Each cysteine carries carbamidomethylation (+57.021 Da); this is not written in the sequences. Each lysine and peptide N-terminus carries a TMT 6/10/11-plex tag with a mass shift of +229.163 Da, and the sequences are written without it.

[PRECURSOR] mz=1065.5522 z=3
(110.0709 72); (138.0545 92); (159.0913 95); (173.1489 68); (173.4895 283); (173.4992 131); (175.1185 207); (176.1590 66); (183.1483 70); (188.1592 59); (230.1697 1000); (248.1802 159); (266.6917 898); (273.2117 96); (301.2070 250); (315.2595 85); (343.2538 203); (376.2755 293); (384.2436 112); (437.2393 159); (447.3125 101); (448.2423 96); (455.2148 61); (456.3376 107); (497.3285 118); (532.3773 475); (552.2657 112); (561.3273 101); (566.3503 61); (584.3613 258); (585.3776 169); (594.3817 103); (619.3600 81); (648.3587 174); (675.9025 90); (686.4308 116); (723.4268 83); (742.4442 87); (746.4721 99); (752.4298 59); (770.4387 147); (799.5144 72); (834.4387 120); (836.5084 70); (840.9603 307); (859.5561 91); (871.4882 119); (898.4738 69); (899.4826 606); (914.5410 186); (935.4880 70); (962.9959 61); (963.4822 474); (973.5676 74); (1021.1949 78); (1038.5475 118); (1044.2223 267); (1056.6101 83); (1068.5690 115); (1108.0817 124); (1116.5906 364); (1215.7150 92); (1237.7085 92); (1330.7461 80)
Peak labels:
- y1, 175.1185
- y2, 532.3773
- y2(2+), 266.6917
- y4, 746.4721
- y5, 859.5561
- y8, 1237.7085
- y8(2+), 619.3600
- y9(2+), 675.9025
- y13(2+), 840.9603
- y14(2+), 898.4738
- y15(2+), 962.9959
- y18(2+), 1116.5906
- b1, 301.2070
- b2, 448.2423
- b3, 561.3273
- b4, 648.3587
- b5, 834.4387
- b6, 963.4822
- y18-17(2+), 1108.0817
- b2-64, 384.2436
- b3-64, 497.3285
- b4-64, 584.3613
- b5-64, 770.4387
- b6-64, 899.4826
- a1, 273.2117
- a6, 935.4880
- prec-64(3+), 1044.2223
- internal-EPPL, 437.2393
- internal-PLED, 455.2148
- internal-PPLED, 552.2657
- imm. W, 159.0913
- whole tag, 230.1697
Call: AM(ox)LSWEPPLEDGGSEITNYIVDKR (confidence 99%)
Error: -0.7 ppm
Matched intensity: 67%
Cleavages seen: 15 of 23
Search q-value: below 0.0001
Measured neutral mass: 3193.635 Da

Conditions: Organism(s): Sus scrofa domesticus. Conditions of this sample: strain: Large White; material: myocardial tissue. Proteins were subjected to digestion with trypsin. The spectra come from Orbitrap Fusion, and fragmentation was by HCD.